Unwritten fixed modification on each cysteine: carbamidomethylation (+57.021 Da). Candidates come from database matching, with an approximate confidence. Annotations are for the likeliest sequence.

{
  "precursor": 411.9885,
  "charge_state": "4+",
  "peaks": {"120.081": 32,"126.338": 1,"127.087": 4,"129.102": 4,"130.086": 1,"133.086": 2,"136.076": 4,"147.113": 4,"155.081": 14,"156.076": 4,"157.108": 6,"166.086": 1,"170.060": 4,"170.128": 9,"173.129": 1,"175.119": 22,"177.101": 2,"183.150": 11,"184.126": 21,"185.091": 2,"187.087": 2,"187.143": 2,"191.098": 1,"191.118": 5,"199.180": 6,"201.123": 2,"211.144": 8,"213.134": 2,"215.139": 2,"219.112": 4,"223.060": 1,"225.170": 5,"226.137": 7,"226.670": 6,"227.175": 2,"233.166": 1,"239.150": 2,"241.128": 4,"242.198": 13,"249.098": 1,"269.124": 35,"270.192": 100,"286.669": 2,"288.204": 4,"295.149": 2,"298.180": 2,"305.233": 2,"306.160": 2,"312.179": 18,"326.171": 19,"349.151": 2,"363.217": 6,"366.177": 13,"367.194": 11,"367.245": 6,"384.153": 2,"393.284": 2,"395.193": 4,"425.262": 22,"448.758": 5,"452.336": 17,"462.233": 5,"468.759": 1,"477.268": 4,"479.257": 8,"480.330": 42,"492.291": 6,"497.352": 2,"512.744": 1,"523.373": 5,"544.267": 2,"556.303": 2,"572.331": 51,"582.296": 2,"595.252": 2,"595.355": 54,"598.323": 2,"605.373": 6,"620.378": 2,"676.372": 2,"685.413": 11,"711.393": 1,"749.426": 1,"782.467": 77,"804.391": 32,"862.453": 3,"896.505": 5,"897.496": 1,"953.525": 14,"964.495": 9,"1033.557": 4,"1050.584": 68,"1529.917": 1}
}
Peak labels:
120.081,imm F
127.087,b2-NH3++
155.081,int PG
157.108,y1-H2O
175.119,y1
183.150,int LP-CO
184.126,b3++
211.144,int LP
213.134,y3++
242.198,a2
269.124,int PGN
270.192,b2
286.669,y4++
295.149,y2-NH3
298.180,b5++
312.179,y2
326.171,int PLD
366.177,int PGNP
367.245,b3
384.153,int DPGN
425.262,y3
448.758,y7++
452.336,a4
468.759,y8-NH3++
477.268,y8++
479.257,int PGNPL
480.330,b4
572.331,y4
595.355,b5
685.413,y5
749.426,b7
782.467,y6
896.505,y7
953.525,y8
1033.557,y9-NH3
1050.584,y9
Peptide: RLPLDPGNPLFLHR, 99%
Mods: none | Elemental formula: C76H121N23O18 | Monoisotopic mass: 1643.9260 Da | Observed mass: 1643.925 Da

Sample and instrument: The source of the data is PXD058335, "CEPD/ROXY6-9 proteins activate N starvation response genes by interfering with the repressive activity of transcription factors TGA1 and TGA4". Sampled organism(s): Arabidopsis thaliana. Proteins were proteolysed with trypsin. Mass spectrometer: Q Exactive HF. The software merged each recognised isotope cluster into one peak at charge 1.